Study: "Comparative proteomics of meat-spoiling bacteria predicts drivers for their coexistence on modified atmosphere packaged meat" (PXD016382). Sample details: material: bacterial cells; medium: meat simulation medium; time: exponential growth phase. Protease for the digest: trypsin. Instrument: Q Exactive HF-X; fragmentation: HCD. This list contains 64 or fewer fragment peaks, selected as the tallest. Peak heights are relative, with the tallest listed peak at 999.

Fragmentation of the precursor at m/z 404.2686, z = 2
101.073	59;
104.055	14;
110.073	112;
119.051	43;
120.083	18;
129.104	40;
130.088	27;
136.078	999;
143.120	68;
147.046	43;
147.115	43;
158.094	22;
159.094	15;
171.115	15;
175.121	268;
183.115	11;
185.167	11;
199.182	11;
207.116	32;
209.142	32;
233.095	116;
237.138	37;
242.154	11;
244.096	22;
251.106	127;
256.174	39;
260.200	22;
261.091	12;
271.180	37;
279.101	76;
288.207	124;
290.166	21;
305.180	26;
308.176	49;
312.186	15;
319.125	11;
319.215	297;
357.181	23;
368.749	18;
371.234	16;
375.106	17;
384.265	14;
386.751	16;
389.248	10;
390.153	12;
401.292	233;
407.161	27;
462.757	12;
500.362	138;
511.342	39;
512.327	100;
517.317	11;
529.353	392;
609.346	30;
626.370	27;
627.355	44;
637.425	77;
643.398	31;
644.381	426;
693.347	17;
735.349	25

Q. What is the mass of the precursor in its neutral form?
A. Neutral mass = 2 × (m/z − 1.00728) = 806.523 Da.

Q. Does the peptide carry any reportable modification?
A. No, none.

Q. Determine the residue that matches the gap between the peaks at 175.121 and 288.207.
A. That is a gap of 113.086, so it matches leucine or isoleucine (L/I) (residue mass 113.084).

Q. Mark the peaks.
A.
- y1 +R, 175.121
- y2 +L, 288.207
- y3 +I, 401.292
- y4 +V, 500.362
- y5 +H, 637.425
- y5^2, 319.215
- y6^2 +V, 368.749
- b2 +AV, 171.115
- b3 +H, 308.176
- y1-NH3, 158.094
- y2-NH3, 271.180
- y3-NH3, 384.265
- b3-H2O, 290.166
- a2, 143.120
- imm. H, 110.073

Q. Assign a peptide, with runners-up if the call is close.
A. AVHVILR (very high, 99%)